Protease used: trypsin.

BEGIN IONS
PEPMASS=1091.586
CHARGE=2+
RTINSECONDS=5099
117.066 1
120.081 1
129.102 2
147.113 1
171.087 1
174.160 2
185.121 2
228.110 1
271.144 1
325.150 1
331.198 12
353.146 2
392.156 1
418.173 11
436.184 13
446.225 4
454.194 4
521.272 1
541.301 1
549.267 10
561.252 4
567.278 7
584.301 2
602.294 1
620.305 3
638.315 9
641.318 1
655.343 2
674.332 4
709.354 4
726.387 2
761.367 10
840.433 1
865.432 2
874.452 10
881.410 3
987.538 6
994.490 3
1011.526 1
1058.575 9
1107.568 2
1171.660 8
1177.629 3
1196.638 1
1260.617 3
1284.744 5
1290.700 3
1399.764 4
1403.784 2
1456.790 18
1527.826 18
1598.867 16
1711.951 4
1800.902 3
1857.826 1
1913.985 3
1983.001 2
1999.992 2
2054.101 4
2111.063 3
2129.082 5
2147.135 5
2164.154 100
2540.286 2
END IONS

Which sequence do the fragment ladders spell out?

Neutral precursor mass: 2181.157 Da, from m/z 1091.586 at charge 2+.

In the y series, reading runs from the C-terminus and begins at water plus a proton (19.018):
y1 147.113: +128.095 = K
y3 331.198: +184.085 = a gap that could be P + S
y4 446.225: +115.027 = D
y5 561.252: +115.027 = D
y6 674.332: +113.080 = L/I
y7 761.367: +87.035 = S
y8 874.452: +113.085 = L/I
y9 987.538: +113.086 = L/I
y10 1058.575: +71.037 = A
y11 1171.660: +113.085 = L/I
y12 1284.744: +113.084 = L/I
y13 1399.764: +115.020 = D
y14 1456.790: +57.026 = G
y15 1527.826: +71.036 = A
y16 1598.867: +71.041 = A
y17 1711.951: +113.084 = L/I
y(n) 2054.101: +342.150 = a gap that this step does not resolve
Last y ion to MH+: 128.06 = Q

b series, reading in from the N-terminus, initial value a proton (1.007):
b(n) 584.301: +583.294 = a gap that this step does not resolve
b(n) 655.343: +71.042 = A

Together the steps give Q<342.150>LAAGDLLALLSLDD<184.085>K, with each open stretch written as its mass. L stands for leucine or isoleucine, which have the same mass.

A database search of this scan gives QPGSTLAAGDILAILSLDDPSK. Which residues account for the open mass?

Gap 342.150 -> PGST (342.154)
Gap 184.085 -> PS (184.085)
Calculated mass 2181.153 Da; observed 2181.157 Da.

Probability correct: 0.99
Peak assignments: 129.102 -> y1-18 | 147.113 -> y1 | 331.198 -> y3 | 353.146 -> b4-17 | 446.225 -> y4 | 454.194 -> b5-17 | 561.252 -> y5 | 567.278 -> b6-17 | 584.301 -> b6 | 638.315 -> b7-17 | 655.343 -> b7 | 674.332 -> y6 | 709.354 -> b8-17 | 761.367 -> y7 | 874.452 -> y8 | 987.538 -> y9 | 994.490 -> b11-17 | 1058.575 -> y10 | 1107.568 -> b12-17 | 1171.660 -> y11 | 1177.629 -> b13-18 | 1284.744 -> y12 | 1290.700 -> b14-18 | 1399.764 -> y13 | 1403.784 -> b15-18 | 1456.790 -> y14 | 1527.826 -> y15 | 1598.867 -> y16 | 1711.951 -> y17 | 2054.101 -> y21